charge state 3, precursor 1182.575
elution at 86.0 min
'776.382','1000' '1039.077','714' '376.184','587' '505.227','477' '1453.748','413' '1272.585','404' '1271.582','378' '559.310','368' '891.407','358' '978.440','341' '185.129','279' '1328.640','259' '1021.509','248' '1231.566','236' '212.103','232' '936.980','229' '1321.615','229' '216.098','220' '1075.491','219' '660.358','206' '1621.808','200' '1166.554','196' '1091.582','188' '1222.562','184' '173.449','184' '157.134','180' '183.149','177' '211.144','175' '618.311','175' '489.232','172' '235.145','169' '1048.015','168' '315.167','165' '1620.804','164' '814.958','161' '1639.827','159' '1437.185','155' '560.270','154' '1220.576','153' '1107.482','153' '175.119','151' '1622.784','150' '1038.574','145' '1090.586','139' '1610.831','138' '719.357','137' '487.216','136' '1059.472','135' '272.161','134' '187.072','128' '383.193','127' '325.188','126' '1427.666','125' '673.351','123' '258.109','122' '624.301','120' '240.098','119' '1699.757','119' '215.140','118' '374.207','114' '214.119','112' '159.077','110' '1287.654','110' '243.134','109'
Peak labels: y4 (376.184), y5 (505.227), y6 (618.311), y7 (719.357), y8 (776.382), y9 (891.407), y10 (978.440), y11 (1107.482), y12 (1220.576), y13 (1321.615), y16 (1622.784), y27²⁺ (1437.185), b2 (185.129), b3 (272.161), b7 (673.351), y5-H2O (487.216), y24-NH3²⁺ (1272.585), a2 (157.134), internal TNV (315.167), internal PNI (325.188)
Hits:
- LASSTNVNTPNIGM(ox)YTDKSTITLESDGTIEGGDK (prob. 90%)
PTMs: oxidation on M14

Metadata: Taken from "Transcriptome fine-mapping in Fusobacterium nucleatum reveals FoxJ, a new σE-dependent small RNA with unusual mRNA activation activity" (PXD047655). The origin of the sample is Fusobacterium nucleatum subsp. nucleatum ATCC 23726. Enzymatic digestion was performed using trypsin. The instrument in this experiment was Orbitrap Fusion; ions were fragmented by HCD.